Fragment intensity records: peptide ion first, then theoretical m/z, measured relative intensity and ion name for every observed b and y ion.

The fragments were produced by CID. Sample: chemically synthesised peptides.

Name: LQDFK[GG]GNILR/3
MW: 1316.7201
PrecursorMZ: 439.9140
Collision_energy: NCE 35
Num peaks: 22
175.119 80 y1
201.147 30 y3^2+
242.150 330 b2
258.169 20 y4^2+
286.679 20 y5^2+
288.203 549 y2
357.177 180 b3
373.695 290 b5^2+
401.287 320 y3
402.206 579 b6^2+
407.748 260 y6^2+
459.227 80 b7^2+
481.283 430 y7^2+
504.245 210 b4
515.330 230 y4
515.769 100 b8^2+
538.796 999 y8^2+
572.352 649 y5
602.825 220 y9^2+
746.383 50 b5
803.405 30 b6
814.489 20 y6

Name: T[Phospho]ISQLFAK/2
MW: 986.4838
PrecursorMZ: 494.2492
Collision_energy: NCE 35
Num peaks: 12
147.113 20 y1
218.150 60 y2
295.105 360 b2
365.218 120 y3
382.137 40 b3
478.302 70 y4
510.196 10 b4
606.361 70 y5
623.280 70 b5
693.393 999 y6
770.348 30 b6
841.386 20 b7

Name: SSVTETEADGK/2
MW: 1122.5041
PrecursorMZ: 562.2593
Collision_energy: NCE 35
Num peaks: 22
175.071 70 b2
204.134 90 y2
260.124 10 y5^2+
274.140 90 b3
310.648 10 y6^2+
319.161 120 y3
375.187 180 b4
390.198 160 y4
425.693 50 y8^2+
475.227 589 y9^2+
504.230 400 b5
518.743 120 y10^2+
519.241 270 y5
605.278 70 b6
620.289 539 y6
734.320 80 b7
749.331 460 y7
805.357 50 b8
850.379 999 y8
920.384 120 b9
949.447 300 y9
977.406 30 b10

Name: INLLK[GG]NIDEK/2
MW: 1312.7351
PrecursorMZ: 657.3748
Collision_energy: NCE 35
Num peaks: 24
228.134 350 b2
276.155 250 y2
309.658 20 y5^2+
341.218 440 b3
391.182 270 y3
430.727 50 y6^2+
454.302 110 b4
462.287 10 b7^2+
487.269 80 y7^2+
504.266 100 y4
519.801 20 b8^2+
543.811 609 y8^2+
584.322 60 b9^2+
600.833 999 y9^2+
618.309 799 y5
696.440 350 b5
810.483 110 b6
860.447 879 y6
923.567 270 b7
973.531 529 y7
1038.594 370 b8
1086.615 400 y8
1167.637 160 b9
1200.658 30 y9

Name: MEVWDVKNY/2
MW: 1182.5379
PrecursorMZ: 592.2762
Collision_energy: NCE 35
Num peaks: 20
182.081 70 y1
261.090 759 b2
262.147 100 y4^2+
296.124 210 y2
360.159 509 b3
424.219 390 y3
444.718 20 b7^2+
462.235 140 y7^2+
501.739 110 b8^2+
523.287 270 y4
526.756 20 y8^2+
546.238 210 b4
638.314 460 y5
661.265 180 b5
760.333 430 b6
824.394 999 y6
888.428 210 b7
923.462 859 y7
1002.471 260 b8
1052.505 60 y8

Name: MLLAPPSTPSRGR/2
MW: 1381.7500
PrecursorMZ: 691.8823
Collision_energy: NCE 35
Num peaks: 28
232.140 30 y2
245.132 180 b2
337.191 20 y6^2+
358.216 240 b3
380.707 40 y7^2+
388.242 20 y3
429.253 150 b4
475.274 40 y4
477.759 999 y9^2+
513.278 180 y10^2+
526.306 40 b5
569.820 190 y11^2+
572.326 110 y5
576.316 40 b11^2+
604.826 30 b12^2+
623.359 40 b6
626.362 130 y12^2+
673.374 609 y6
710.391 20 b7
760.406 40 y7
811.438 20 b8
857.459 140 y8
954.512 579 y9
995.523 20 b10
1025.549 70 y10
1138.633 30 y11
1151.624 20 b11
1208.646 50 b12

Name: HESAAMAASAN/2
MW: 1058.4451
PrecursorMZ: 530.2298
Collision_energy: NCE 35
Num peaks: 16
204.098 125 y2
291.130 416 y3
349.650 83 b7^2+
362.167 333 y4
385.169 291 b8^2+
425.178 416 b4
428.685 375 b9^2+
433.204 458 y5
464.203 791 b10^2+
496.215 125 b5
564.245 83 y6
627.255 583 b6
698.293 666 b7
769.330 999 b8
856.362 375 b9
927.399 958 b10

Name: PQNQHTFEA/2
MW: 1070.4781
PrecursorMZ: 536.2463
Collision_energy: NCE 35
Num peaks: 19
219.098 40 y2
226.119 100 b2
303.143 20 b5^2+
340.162 30 b3
353.667 80 b6^2+
366.166 70 y3
423.691 10 y7^2+
427.201 170 b7^2+
467.214 50 y4
468.220 90 b4
487.720 50 y8^2+
491.723 999 b8^2+
604.273 80 y5
605.279 240 b5
706.327 150 b6
732.331 20 y6
846.374 150 y7
853.395 190 b7
974.433 50 y8

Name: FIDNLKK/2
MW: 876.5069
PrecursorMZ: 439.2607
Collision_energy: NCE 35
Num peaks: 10
147.113 270 y1
261.160 320 b2
365.727 40 y6^2+
366.208 20 b6^2+
376.187 50 b3
490.230 10 b4
502.335 40 y4
617.362 919 y5
730.446 999 y6
731.409 210 b6

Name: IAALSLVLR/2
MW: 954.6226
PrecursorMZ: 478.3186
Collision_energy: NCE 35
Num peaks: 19
175.119 80 y1
185.128 320 b2
256.166 240 b3
288.203 150 y2
294.197 20 y5^2+
350.739 20 y6^2+
369.250 280 b4
386.258 80 y7^2+
387.271 230 y3
421.777 140 y8^2+
456.282 260 b5
500.355 230 y4
569.366 150 b6
587.388 839 y5
668.434 130 b7
700.472 240 y6
771.509 999 y7
781.518 80 b8
842.546 150 y8

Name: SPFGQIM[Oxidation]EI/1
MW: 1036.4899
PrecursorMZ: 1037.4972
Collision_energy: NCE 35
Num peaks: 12
332.160 20 b3
389.182 30 b4
408.180 130 y3
517.241 360 b5
521.264 110 y4
630.325 829 b6
649.323 40 y5
706.344 210 y6
777.360 250 b7
853.412 380 y7
906.403 999 b8
950.465 120 y8

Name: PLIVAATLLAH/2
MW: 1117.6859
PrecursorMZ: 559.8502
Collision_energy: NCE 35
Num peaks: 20
211.144 430 b2
227.114 80 y2
324.228 539 b3
340.198 120 y3
423.297 370 b4
453.282 150 y4
454.782 40 y9^2+
494.334 370 b5
511.324 40 y10^2+
554.330 50 y5
565.371 20 b6
625.367 549 y6
666.419 80 b7
696.404 929 y7
779.503 60 b8
795.472 999 y8
892.587 70 b9
908.556 999 y9
963.624 70 b10
1021.640 50 y10

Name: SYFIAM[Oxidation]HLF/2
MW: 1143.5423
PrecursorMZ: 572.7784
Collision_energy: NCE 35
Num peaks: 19
166.086 70 y1
251.103 440 b2
279.170 50 y2
282.136 20 y4^2+
398.171 599 b3
416.229 180 y3
433.697 120 b7^2+
447.731 490 y7^2+
490.239 569 b8^2+
511.255 330 b4
529.262 100 y8^2+
563.265 629 y4
582.292 10 b5
634.302 849 y5
729.328 100 b6
747.386 549 y6
866.387 140 b7
894.454 999 y7
979.471 390 b8

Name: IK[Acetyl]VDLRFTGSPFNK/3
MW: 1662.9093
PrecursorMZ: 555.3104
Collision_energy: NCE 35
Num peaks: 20
284.197 200 b2
383.265 40 b3
384.242 20 b6^2+
457.777 10 b7^2+
498.292 260 b4
505.277 20 y4
508.300 20 b8^2+
527.277 20 y9^2+
536.811 20 b9^2+
580.327 10 b10^2+
583.819 999 y10^2+
641.333 150 y11^2+
649.330 40 y6
690.867 839 y12^2+
702.388 10 b12^2+
750.378 20 y7
759.409 20 b13^2+
775.920 190 y13^2+
897.446 10 y8
1159.647 10 b10